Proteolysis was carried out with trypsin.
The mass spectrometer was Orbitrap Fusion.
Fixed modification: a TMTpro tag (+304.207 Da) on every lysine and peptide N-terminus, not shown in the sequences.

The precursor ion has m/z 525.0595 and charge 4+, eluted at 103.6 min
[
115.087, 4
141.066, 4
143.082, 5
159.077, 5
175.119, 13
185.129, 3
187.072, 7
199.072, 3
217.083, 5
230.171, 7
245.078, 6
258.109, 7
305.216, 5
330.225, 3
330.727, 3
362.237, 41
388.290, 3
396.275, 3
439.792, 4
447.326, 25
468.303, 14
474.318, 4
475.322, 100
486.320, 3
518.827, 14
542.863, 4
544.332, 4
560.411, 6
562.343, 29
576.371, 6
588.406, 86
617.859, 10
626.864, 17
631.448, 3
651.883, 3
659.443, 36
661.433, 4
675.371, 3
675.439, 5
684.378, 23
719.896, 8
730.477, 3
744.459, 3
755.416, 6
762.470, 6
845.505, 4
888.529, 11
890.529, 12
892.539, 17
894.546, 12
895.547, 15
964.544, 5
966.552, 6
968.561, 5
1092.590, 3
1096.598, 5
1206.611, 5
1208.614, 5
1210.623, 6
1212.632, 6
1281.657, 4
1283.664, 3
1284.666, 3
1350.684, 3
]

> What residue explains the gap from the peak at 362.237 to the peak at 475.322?
The spacing comes out at 113.085. That corresponds to leucine or isoleucine (L/I), residue mass 113.084.

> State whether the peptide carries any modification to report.
None to report.

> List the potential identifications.
1. GILAADESTGSIAKR (almost certain, 99%)

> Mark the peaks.
115.087 = int. AA-CO, 141.066 = int. TG-H2O, 143.082 = int. AA, 159.077 = int. TG, 175.119 = y1, 185.129 = int. LA, 187.072 = int. AD, 199.072 = int. ES-H2O, 217.083 = int. ES, 245.078 = int. DE, 258.109 = int. AAD, 305.216 = tag ion, 362.237 = b1, 396.275 = y4²⁺, 439.792 = y5²⁺, 447.326 = a2, 468.303 = y6²⁺, 475.322 = b2, 518.827 = y7²⁺, 560.411 = a3, 562.343 = y8²⁺, 588.406 = b3, 617.859 = y9-H2O²⁺, 626.864 = y9²⁺, 631.448 = a4, 659.443 = b4, 661.433 = y3-NH3, 675.371 = y10-H2O²⁺, 684.378 = y10²⁺, 719.896 = y11²⁺, 730.477 = b5, 755.416 = y12²⁺, 845.505 = b6

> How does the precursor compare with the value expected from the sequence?
Calculation gives m/z 525.0594, hence an error of +0.1 ppm.

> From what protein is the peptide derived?
Fructose-bisphosphate aldolase A (Aldoa, P05064), residues 29 to 43; number of other genes with the same peptide: 1.

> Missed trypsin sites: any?
1, after K14.